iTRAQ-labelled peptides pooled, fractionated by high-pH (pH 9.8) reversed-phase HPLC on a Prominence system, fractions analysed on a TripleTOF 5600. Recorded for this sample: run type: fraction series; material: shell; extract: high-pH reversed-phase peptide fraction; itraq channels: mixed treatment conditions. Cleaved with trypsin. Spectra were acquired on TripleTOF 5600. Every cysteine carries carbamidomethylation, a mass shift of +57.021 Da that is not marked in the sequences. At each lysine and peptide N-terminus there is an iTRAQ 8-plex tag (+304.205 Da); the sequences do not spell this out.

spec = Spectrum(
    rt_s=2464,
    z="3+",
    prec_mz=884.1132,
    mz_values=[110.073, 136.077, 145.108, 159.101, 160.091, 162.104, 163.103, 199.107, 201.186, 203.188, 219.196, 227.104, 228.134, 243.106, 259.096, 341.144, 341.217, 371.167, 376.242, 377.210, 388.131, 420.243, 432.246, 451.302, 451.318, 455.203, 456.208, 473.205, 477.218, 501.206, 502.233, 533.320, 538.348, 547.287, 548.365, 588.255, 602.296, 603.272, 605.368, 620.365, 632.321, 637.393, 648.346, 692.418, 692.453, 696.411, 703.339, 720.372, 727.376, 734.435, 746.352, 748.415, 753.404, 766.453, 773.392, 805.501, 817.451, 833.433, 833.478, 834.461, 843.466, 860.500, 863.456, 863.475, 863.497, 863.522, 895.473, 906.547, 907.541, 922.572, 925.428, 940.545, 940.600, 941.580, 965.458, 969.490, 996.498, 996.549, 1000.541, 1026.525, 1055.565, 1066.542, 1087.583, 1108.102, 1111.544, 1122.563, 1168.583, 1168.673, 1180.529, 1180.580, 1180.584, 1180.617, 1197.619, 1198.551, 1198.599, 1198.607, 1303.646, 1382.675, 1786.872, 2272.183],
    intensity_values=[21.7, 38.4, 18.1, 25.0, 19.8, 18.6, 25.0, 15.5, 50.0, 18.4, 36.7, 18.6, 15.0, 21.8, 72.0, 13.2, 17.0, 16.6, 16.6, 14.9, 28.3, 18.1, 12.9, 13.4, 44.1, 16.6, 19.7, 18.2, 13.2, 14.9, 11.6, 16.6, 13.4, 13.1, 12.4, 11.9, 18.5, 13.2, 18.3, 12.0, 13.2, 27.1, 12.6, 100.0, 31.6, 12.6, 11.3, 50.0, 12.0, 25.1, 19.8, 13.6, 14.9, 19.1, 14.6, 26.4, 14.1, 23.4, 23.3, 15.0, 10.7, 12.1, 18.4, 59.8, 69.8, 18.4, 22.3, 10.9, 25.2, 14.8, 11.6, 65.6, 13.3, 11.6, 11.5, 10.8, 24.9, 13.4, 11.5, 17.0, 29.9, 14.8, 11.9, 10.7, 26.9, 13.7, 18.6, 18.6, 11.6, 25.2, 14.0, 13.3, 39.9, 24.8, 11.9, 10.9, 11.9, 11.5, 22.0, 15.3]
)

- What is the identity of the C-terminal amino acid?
  Lysine, i.e. K.

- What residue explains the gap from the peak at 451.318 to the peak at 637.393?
  Gap 186.075: tryptophan (W), residue mass 186.079.

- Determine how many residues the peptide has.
  Its length is 18 residues.

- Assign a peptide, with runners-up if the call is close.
  ATQDLYDSIAAGNYPEWK 0.99

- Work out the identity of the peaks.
    863.497 y4
  720.372 b4
  451.318 y1
  1197.619 y7
  136.077 imm(Y)
  637.393 y2
  1111.544 b7
  1180.580 b8-H2O
  833.478 b5
  766.453 y3
  605.368 b3
  1180.584 y7-NH3
  748.415 y3-H2O
  996.549 b6
  432.246 y4 2+
  620.365 y2-NH3
  1198.599 b8